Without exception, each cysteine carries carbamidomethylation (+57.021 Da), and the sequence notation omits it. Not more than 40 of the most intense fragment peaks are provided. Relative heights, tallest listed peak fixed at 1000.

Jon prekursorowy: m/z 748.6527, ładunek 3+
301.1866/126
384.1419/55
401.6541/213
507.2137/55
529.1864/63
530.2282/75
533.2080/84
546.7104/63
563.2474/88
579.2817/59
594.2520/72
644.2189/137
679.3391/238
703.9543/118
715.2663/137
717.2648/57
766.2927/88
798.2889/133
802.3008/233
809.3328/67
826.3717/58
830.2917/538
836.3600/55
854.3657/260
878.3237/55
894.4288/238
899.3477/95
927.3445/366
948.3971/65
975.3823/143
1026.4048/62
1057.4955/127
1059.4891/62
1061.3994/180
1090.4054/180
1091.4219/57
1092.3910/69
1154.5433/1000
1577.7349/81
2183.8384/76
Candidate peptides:
#1 DPHM[Oxidation]M[Oxidation]WPYPYSQSQYPGK (strong)
Modified residues: oxidation on M4 and oxidation on M5 | Calculated monoisotopic mass: 2242.9452 Da | Precursor mass error: -4.0 ppm | Bond coverage: 8 of 17 | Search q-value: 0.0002 | Source protein: Titin-like isoform X1 (LOC113114497, A0A6P6QUP5) | Order not fixed by the main ion series: D1-M5, S11-Q12, S13-Y15, P16-K18
Fragment annotation:
mz,ion
301.19,y3
529.19,PHM[Oxidation]M[Oxidation] internal
563.25,PYSQS internal
644.22,b5
679.34,y6
715.27,PHM[Oxidation]M[Oxidation]W internal
766.29,b6-CH4SO
802.30,a6
830.29,b6
894.43,y8
899.35,a7
927.34,b7
1026.40,b8-CH4SO
1057.50,y9
1090.41,b8
1154.54,y10

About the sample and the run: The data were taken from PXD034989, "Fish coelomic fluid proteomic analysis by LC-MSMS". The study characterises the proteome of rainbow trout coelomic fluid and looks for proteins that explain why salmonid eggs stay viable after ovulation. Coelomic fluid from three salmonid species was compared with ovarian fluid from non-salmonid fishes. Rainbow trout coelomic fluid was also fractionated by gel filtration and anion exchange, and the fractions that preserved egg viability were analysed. Digestion protease: trypsin. What were the spectra measured on? timsTOF Pro.